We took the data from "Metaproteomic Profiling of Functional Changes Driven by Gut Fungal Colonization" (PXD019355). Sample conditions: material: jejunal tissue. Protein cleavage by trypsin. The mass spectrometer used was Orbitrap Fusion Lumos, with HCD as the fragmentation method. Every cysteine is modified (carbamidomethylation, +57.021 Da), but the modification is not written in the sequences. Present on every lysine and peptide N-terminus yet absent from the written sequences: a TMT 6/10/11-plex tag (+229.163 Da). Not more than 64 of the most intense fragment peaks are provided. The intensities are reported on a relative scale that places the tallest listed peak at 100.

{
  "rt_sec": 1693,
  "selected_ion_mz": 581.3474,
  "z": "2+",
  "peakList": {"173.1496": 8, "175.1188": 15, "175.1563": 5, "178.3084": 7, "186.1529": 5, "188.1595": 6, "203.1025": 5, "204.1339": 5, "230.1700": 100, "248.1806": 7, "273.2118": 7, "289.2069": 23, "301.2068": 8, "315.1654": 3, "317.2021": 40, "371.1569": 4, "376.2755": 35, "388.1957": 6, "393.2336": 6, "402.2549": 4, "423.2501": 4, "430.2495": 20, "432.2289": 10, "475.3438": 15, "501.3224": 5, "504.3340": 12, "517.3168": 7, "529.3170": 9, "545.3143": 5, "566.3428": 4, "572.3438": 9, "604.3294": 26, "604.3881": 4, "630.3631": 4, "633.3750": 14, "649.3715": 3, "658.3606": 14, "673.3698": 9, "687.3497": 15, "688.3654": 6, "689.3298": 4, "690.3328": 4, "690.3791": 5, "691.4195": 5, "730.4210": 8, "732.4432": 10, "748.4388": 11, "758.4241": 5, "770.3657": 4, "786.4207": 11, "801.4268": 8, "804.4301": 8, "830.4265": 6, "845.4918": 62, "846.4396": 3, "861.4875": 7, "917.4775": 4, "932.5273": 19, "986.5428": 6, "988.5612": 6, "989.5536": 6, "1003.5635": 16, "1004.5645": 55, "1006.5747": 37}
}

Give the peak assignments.
y1 +K = 376.2755 | y2 +V = 475.3438 | y3 +E = 604.3881 | y4 +S = 691.4195 | y5 +G = 748.4388 | y6 +P = 845.4918 | y6^2 = 423.2501 | b1 +S = 317.2021 | b5 = 687.3497 | b6 +V = 786.4207 | a1 = 289.2069 | a6 = 758.4241 | p-H2O^2 = 572.3438 | int. PGSE = 371.1569 | whole tag = 230.1700

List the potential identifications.
* SPGSEVK | very high, 99%

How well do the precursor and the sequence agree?
Compared with the calculated m/z (581.3476), the error amounts to -0.4 ppm.

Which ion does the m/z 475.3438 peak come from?
The signal at m/z 475.3438 corresponds to y2, namely the last 2 residues (VK), charge 1+.

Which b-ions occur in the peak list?
b1, b5 and b6.